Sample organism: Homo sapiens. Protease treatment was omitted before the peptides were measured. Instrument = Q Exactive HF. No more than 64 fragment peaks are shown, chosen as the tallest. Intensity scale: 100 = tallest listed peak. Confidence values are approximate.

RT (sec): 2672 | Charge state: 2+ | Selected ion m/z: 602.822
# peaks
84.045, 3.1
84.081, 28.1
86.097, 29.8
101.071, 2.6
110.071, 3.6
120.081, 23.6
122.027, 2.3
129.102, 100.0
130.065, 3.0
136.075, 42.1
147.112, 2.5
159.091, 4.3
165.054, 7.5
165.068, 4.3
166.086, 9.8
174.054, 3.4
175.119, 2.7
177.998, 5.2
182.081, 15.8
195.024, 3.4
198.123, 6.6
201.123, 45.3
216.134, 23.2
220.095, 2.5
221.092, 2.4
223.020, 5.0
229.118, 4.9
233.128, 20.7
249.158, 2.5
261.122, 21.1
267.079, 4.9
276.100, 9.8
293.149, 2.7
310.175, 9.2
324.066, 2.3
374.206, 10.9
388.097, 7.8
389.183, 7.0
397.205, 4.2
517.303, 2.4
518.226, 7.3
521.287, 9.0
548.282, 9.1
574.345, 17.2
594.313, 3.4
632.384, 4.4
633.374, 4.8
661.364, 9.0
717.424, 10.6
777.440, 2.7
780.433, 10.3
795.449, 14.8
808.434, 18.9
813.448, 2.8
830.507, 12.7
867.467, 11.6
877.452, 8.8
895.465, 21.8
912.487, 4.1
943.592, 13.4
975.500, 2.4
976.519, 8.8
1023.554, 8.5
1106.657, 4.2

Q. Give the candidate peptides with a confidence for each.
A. DLYRIFSKY (prob. 99%)

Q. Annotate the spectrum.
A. 182.081 y1, 310.175 y2, 397.205 y3, 813.448 y6, 976.519 y7, 229.118 b2, 548.282 b4, 661.364 b5, 808.434 b6, 895.465 b7, 1023.554 b8, 293.149 y2-NH3, 795.449 y6-H2O, 877.452 b7-H2O, 201.123 a2, 633.374 a5, 780.433 a6, 867.467 a7, 594.313 precursor-NH3^2, 84.081 imm. K-NH3, 86.097 imm. L/I, 120.081 imm. F, 136.075 imm. Y